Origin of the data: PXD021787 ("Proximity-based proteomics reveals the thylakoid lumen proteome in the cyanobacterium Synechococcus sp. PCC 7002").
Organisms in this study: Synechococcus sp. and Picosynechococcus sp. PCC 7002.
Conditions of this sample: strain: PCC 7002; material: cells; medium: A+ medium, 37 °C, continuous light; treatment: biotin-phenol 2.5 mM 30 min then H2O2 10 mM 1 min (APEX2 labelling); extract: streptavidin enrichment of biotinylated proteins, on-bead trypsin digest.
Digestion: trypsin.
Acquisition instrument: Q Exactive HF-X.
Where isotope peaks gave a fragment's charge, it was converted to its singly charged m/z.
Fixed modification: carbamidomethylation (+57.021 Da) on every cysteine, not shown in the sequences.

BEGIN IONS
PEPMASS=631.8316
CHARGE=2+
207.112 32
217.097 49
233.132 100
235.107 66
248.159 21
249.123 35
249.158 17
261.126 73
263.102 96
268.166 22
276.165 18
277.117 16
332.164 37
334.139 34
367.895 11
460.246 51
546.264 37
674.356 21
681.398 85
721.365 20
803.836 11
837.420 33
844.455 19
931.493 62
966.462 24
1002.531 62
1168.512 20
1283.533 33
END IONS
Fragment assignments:
233.132 a2
681.398 y6
261.126 b2
931.493 y8
1002.531 y9
332.164 b3
268.166 b3-CH4SO
844.455 y7
Matches:
  M[Oxidation]LASYPPQALR	strong
Elemental formula: C56H91N15O16S | Calculated monoisotopic mass: 1261.6489 Da | Error: -0.2 ppm | Protein: Phosphoglucosamine mutase (glmM, B1XP15) | Observed mass: 1261.649 Da | Stretches of unproven order: M1-L2, P6-R11